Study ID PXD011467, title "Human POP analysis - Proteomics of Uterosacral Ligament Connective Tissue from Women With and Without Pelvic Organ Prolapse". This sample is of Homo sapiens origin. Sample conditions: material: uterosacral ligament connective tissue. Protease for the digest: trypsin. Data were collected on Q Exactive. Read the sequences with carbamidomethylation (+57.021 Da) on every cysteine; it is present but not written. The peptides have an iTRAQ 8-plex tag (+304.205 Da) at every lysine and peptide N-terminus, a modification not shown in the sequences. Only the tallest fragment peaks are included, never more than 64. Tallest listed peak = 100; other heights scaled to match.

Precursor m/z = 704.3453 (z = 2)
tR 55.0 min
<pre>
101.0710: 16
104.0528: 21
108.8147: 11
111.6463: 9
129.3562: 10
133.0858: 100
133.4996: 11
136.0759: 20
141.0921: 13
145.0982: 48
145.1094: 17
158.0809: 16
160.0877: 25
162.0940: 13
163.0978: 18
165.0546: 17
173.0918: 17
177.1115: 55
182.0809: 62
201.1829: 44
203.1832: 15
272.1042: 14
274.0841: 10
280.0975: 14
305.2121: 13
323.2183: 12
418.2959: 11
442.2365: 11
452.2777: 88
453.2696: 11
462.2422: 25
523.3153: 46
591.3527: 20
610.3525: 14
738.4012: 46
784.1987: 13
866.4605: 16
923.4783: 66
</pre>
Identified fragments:
  182.0809 y1
  452.2777 b1
  523.3153 b2
  610.3525 b3
  738.4012 b4
  866.4605 b5
  923.4783 b6
  101.0710 imm(Q)
  104.0528 imm(M)
  136.0759 imm(Y)
  305.2121 cleaved tag
Candidates, best first: {"FASQQGMTAY": "firm"}
Elemental formula: C55[13C]7H94N15[15N]O19S | Precursor error: -3.3 ppm | Intensity explained: 41% | Backbone bonds with an ion: 7 of 9 | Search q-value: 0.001 | Protein: Calponin-1 (CNN1, P51911) | Protein positions: 173-182 | Protein's organism: Homo sapiens | Peptide ends: one end was not made by the enzyme